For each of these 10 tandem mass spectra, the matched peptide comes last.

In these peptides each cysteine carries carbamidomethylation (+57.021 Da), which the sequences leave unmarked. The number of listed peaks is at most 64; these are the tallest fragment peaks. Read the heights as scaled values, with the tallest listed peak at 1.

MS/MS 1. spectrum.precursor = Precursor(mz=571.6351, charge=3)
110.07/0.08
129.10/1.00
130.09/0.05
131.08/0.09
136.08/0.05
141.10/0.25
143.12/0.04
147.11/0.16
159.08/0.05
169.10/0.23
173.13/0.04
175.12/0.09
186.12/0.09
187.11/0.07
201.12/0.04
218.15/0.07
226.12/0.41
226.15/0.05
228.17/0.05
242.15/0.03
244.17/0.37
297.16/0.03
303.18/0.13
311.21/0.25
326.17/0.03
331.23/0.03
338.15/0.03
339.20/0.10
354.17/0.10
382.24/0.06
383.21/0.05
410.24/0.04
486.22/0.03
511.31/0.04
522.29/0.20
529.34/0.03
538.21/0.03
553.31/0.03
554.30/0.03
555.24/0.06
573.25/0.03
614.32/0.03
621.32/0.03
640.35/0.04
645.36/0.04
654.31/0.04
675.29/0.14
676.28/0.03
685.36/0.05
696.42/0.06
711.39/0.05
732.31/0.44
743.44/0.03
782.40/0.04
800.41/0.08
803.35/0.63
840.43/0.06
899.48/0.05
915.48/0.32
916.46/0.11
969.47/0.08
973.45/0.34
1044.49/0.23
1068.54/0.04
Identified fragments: [(110.07, "imm(H)"), (131.08, "a(2)"), (159.08, "b(2)"), (175.12, "y(1)"), (383.21, "y(3)"), (511.31, "y(4)"), (640.35, "y(5)"), (645.36, "b(7)"), (685.36, "y(12)++"), (711.39, "y(6)"), (840.43, "y(7)"), (969.47, "y(8)"), (1068.54, "y(9)")]
Hits:
  SAGKTSLVEEAEKHAR (confidence 0.90)
PTMs: none | Formula: C71H121N23O26 | Calculated monoisotopic mass: 1711.8853 Da | Precursor neutral mass: 1711.883 Da

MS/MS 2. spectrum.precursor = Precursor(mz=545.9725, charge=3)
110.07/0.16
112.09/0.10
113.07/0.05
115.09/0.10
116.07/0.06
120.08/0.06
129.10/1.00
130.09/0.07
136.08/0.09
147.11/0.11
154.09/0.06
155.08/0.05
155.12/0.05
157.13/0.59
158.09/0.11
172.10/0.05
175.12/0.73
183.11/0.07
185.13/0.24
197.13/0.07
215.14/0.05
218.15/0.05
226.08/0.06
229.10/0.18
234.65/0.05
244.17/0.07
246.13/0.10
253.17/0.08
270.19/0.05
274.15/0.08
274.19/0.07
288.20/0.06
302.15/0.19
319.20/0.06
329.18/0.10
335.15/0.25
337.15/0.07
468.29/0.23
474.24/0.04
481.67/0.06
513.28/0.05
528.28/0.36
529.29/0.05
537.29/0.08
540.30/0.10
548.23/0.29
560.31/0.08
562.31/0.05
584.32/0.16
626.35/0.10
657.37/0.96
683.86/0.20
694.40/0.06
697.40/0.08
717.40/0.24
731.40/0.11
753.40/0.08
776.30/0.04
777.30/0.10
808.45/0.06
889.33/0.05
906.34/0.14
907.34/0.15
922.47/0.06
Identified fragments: [(112.09, "imm(R-NH3)"), (158.09, "y(1)-NH3"), (175.12, "y(1)"), (234.65, "y(4)++"), (253.17, "b(2)-NH3"), (270.19, "b(2)"), (274.19, "y(2)"), (468.29, "y(4)"), (513.28, "b(4)"), (540.30, "parent-NH3+++"), (562.31, "y(10)++"), (584.32, "b(5)"), (626.35, "y(11)++"), (683.86, "y(12)++"), (694.40, "y(6)-NH3"), (697.40, "b(6)"), (731.40, "b(13)++"), (753.40, "y(13)-NH3++"), (808.45, "y(7)-NH3"), (922.47, "y(8)-NH3")]
Hits:
  IRDQALNNSRPPVR (confidence 0.99)
PTMs: none | Formula: C68H118N26O21 | Calculated monoisotopic mass: 1634.8965 Da | Precursor neutral mass: 1634.896 Da

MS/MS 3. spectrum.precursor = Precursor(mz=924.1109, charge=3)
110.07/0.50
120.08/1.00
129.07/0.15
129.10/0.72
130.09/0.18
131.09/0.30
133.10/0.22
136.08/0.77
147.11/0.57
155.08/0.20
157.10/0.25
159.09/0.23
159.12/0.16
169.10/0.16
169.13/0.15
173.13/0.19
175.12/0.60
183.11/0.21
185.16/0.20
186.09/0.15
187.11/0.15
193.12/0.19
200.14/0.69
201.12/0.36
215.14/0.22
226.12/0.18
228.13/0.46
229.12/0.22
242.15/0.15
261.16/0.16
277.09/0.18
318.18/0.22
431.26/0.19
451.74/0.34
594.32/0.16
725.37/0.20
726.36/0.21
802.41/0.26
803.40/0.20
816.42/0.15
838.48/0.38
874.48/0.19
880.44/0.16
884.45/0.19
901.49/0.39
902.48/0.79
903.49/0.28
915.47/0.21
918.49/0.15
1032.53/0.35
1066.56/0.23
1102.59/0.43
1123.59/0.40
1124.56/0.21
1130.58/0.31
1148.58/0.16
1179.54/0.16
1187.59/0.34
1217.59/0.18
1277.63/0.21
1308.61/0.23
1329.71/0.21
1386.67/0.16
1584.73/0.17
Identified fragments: [(120.08, "imm(F)"), (175.12, "y(1)"), (226.12, "internal PAG"), (451.74, "y(8)++"), (802.41, "b(6)"), (884.45, "b(7)-NH3"), (901.49, "b(7)"), (902.48, "y(8)"), (1032.53, "b(8)"), (1123.59, "y(11)-CH4SO"), (1130.58, "y(10)"), (1179.54, "b(9)"), (1187.59, "y(11)"), (1308.61, "b(10)")]
Hits:
  RFQLQEVMM[Oxidation]EFQGPMPAGM[Oxidation]LIER (confidence 0.85)
PTMs: oxidation on M9 and oxidation on M19 | Formula: C120H192N32O35S4 | Calculated monoisotopic mass: 2769.3111 Da | Precursor neutral mass: 2769.311 Da

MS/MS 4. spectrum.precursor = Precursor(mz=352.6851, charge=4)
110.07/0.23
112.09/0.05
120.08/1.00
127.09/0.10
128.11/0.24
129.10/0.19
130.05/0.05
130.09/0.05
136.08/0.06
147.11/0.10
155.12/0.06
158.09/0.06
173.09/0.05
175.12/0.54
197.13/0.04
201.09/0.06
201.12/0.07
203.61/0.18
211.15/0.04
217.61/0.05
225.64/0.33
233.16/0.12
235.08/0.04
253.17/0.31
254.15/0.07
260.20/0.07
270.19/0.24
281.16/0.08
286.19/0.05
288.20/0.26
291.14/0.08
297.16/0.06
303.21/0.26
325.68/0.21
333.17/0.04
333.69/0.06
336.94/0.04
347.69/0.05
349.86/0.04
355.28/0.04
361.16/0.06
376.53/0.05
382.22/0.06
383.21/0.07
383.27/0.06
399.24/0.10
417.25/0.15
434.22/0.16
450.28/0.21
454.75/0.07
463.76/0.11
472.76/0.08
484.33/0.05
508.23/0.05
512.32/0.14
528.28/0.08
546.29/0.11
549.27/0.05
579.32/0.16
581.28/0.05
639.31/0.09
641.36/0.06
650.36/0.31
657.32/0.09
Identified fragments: [(110.07, "imm(H)"), (112.09, "imm(R-NH3)"), (120.08, "imm(F)"), (158.09, "y(1)-NH3"), (173.09, "internal AE-CO"), (175.12, "y(1)"), (201.09, "internal AE"), (225.64, "y(3)++"), (281.16, "y(4)-H2O++"), (286.19, "y(2)-NH3"), (297.16, "b(3)-CH4SO"), (303.21, "y(2)"), (325.68, "y(5)++"), (349.86, "y(8)+++"), (434.22, "b(4)-CH4SO"), (450.28, "y(3)"), (579.32, "y(4)"), (581.28, "b(5)-CH4SO"), (650.36, "y(5)")]
Hits:
  M[Oxidation]VNHFIAEFKR (confidence 0.99)
PTMs: oxidation on M1 | Formula: C64H98N18O16S | Calculated monoisotopic mass: 1406.7129 Da | Precursor neutral mass: 1406.711 Da

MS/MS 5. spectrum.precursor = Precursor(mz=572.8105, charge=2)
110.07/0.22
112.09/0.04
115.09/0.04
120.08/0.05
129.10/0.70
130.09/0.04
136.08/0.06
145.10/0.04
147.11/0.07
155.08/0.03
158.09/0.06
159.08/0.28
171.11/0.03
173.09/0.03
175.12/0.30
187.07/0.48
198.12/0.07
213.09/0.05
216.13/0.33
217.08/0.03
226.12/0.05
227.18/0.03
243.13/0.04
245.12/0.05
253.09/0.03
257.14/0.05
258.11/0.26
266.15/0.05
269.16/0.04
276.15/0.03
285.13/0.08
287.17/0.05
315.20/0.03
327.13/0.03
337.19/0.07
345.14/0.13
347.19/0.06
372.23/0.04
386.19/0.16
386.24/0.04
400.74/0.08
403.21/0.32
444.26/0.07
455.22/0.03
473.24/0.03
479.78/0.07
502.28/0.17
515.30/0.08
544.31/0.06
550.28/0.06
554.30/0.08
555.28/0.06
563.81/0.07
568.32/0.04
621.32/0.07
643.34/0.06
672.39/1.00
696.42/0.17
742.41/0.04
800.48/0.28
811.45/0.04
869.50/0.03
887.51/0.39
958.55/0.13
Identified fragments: [(112.09, "imm(R-NH3)"), (158.09, "y(1)-NH3"), (159.08, "a(2)"), (171.11, "internal VA"), (175.12, "y(1)"), (187.07, "b(2)"), (198.12, "internal SK-H2O"), (216.13, "internal SK"), (258.11, "b(3)"), (269.16, "internal ASK-H2O"), (287.17, "internal ASK"), (315.20, "internal SKV"), (327.13, "b(4)-H2O"), (345.14, "b(4)"), (386.19, "y(3)-NH3"), (386.24, "internal ASKV"), (400.74, "y(7)++"), (403.21, "y(3)"), (444.26, "y(8)++"), (455.22, "b(5)-H2O"), (473.24, "b(5)"), (479.78, "y(9)++"), (502.28, "y(4)"), (515.30, "y(10)++"), (554.30, "b(6)-H2O"), (555.28, "b(6)-NH3"), (563.81, "parent-H2O++"), (643.34, "b(7)"), (672.39, "y(6)"), (742.41, "b(8)"), (800.48, "y(7)"), (869.50, "y(8)-H2O"), (887.51, "y(8)"), (958.55, "y(9)")]
Hits:
  DAASKVAVPMR (confidence 0.99)
PTMs: none | Formula: C48H85N15O15S | Calculated monoisotopic mass: 1143.6070 Da | Precursor neutral mass: 1143.606 Da

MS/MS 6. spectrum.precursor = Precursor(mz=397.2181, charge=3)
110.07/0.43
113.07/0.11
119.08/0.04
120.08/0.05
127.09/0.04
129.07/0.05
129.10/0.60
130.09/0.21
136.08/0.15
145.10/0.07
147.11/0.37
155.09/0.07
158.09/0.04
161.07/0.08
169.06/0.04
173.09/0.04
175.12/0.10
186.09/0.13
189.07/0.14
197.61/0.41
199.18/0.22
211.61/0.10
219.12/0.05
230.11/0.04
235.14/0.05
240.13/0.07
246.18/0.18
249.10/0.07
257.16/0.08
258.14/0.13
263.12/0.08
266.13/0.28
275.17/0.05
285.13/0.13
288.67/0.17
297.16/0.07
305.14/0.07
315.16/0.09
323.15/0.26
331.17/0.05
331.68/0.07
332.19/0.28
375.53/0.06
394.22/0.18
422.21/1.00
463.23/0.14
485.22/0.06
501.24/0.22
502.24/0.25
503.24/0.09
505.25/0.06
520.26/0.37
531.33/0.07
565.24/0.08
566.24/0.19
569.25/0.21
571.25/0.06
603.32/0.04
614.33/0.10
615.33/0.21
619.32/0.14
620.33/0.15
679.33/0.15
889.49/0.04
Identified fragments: [(129.10, "y(1)-H2O"), (130.09, "y(1)-NH3"), (145.10, "a(2)"), (147.11, "y(1)"), (173.09, "b(2)"), (246.18, "y(2)"), (603.32, "y(5)"), (889.49, "y(8)")]
Hits:
  ATQSAKELDVK (confidence 0.90)
PTMs: none | Formula: C50H88N14O19 | Calculated monoisotopic mass: 1188.6350 Da | Precursor neutral mass: 1188.632 Da

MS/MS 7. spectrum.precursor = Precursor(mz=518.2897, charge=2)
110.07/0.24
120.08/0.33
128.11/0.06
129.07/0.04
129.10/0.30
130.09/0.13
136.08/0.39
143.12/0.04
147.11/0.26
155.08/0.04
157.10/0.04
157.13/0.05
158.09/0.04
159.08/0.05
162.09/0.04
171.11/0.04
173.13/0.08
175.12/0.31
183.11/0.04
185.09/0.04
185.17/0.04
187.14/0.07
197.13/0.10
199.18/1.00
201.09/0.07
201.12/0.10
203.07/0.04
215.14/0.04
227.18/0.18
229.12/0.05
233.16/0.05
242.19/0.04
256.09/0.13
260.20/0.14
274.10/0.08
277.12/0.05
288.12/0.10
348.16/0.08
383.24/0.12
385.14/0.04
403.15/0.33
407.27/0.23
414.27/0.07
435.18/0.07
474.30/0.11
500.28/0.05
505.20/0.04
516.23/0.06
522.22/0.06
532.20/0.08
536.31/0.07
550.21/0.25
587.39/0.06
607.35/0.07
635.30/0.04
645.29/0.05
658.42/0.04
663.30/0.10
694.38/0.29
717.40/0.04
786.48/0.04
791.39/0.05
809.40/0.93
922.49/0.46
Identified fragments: [(120.08, "imm(F)"), (129.10, "y(1)-H2O"), (130.09, "y(1)-NH3"), (147.11, "y(1)"), (159.08, "internal SA"), (199.18, "a(2)"), (201.09, "internal AE"), (201.12, "internal LD-CO"), (203.07, "internal DS"), (227.18, "b(2)"), (229.12, "internal LD"), (242.19, "y(2)-H2O"), (256.09, "internal DSA-H2O"), (260.20, "y(2)"), (274.10, "internal DSA"), (277.12, "internal EF"), (288.12, "internal SAE"), (348.16, "internal AEF"), (403.15, "internal DSAE"), (407.27, "y(3)"), (435.18, "internal SAEF"), (536.31, "y(4)"), (607.35, "y(5)"), (694.38, "y(6)"), (791.39, "y(7)-H2O"), (809.40, "y(7)"), (922.49, "y(8)")]
Hits:
  ILDSAEFIK (confidence 0.99)
PTMs: none | Formula: C48H78N10O15 | Calculated monoisotopic mass: 1034.5648 Da | Precursor neutral mass: 1034.565 Da

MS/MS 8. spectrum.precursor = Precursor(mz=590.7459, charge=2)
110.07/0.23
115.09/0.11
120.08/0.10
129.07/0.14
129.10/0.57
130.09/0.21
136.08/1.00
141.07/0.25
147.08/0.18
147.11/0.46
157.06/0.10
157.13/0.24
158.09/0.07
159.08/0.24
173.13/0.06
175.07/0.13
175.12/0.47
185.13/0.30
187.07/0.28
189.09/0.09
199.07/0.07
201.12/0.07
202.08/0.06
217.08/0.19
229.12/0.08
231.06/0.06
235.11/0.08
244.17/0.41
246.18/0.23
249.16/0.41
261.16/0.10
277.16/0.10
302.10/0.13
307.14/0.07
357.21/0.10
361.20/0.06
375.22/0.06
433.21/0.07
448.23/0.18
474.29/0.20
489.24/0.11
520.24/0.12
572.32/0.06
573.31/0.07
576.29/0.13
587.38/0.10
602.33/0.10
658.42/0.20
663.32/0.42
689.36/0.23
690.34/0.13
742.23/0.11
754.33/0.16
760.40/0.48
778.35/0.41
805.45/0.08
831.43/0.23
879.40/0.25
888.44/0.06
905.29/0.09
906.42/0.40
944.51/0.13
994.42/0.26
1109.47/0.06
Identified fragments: [(158.09, "y(1)-NH3"), (159.08, "a(2)"), (175.12, "y(1)"), (187.07, "b(2)"), (302.10, "b(3)"), (361.20, "y(2)"), (448.23, "y(3)"), (576.29, "y(4)"), (663.32, "y(5)"), (778.35, "y(6)"), (879.40, "y(7)"), (994.42, "y(8)")]
Hits:
  ADDTDSQSWR (confidence 0.99)
PTMs: none | Formula: C47H69N15O21 | Calculated monoisotopic mass: 1179.4792 Da | Precursor neutral mass: 1179.477 Da

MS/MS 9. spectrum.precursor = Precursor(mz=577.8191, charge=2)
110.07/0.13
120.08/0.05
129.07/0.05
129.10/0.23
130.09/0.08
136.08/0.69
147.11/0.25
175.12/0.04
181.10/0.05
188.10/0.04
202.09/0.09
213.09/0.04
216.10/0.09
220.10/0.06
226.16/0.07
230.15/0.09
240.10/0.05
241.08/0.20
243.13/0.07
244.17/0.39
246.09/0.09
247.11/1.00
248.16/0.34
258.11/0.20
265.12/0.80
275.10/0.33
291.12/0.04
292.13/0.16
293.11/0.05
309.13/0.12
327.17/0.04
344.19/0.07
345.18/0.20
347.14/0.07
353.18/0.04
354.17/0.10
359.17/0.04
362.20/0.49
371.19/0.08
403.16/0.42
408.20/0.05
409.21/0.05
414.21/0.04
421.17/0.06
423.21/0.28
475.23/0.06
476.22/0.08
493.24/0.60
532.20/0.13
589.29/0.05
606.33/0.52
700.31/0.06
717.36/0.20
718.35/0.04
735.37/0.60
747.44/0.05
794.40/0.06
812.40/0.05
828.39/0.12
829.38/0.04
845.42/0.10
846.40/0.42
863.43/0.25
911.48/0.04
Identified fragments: [(110.07, "imm(H)"), (120.08, "imm(F)"), (129.10, "y(1)-H2O"), (130.09, "y(1)-NH3"), (147.11, "y(1)"), (226.16, "y(2)-H2O"), (244.17, "y(2)"), (291.12, "b(3)-H2O"), (309.13, "b(3)"), (408.20, "b(4)"), (747.44, "y(7)"), (794.40, "b(8)-H2O"), (812.40, "b(8)"), (911.48, "b(9)")]
Hits:
  NGHVGISFVPK (confidence 0.90)
PTMs: none | Formula: C53H83N15O14 | Calculated monoisotopic mass: 1153.6244 Da | Precursor neutral mass: 1153.624 Da

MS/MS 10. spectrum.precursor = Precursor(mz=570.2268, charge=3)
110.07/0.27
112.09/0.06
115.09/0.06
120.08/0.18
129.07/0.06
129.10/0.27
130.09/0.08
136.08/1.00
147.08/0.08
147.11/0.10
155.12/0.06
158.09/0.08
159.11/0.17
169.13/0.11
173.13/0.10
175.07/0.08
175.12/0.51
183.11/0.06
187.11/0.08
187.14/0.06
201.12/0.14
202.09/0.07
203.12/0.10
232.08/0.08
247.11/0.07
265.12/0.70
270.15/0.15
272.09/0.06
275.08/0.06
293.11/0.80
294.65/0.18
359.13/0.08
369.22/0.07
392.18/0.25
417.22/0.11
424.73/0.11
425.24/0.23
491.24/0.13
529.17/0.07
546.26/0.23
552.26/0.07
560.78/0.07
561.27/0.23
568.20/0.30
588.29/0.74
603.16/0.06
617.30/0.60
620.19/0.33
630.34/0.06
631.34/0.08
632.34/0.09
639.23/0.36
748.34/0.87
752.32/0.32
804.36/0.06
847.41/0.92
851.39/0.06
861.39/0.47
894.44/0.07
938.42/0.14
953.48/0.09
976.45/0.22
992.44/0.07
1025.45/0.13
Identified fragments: [(112.09, "imm(R-NH3)"), (158.09, "y(1)-NH3"), (175.12, "y(1)"), (232.08, "b(2)"), (294.65, "y(5)++"), (491.24, "y(4)"), (588.29, "y(5)"), (603.16, "b(5)-NH3"), (620.19, "b(5)"), (804.36, "y(7)"), (861.39, "y(8)"), (992.44, "y(9)")]
Hits:
  ACNCNPMGSEPVGCR (confidence 0.99)
PTMs: only the fixed ones | Formula: C64H105N23O24S4 | Calculated monoisotopic mass: 1707.6586 Da | Precursor neutral mass: 1707.659 Da

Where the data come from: The sample was sourced from Homo sapiens. The study asks how the expression level of the dominant keratin 14 R125P mutation, which causes epidermolysis bullosa simplex, reshapes the adhesome and matrisome. Integrin adhesion complexes were isolated from isogenic human keratinocyte lines expressing defined ratios of wild-type and mutant K14 and quantified by label-free spectral-count proteomics. Experimental condition: material: integrin adhesion complexes from keratinocytes; time: 72 h culture; extract: DTBP-crosslinked integrin adhesion complex isolation, in-gel trypsin digestion. Digestion of the proteins employed trypsin. Data were collected on Q Exactive HF.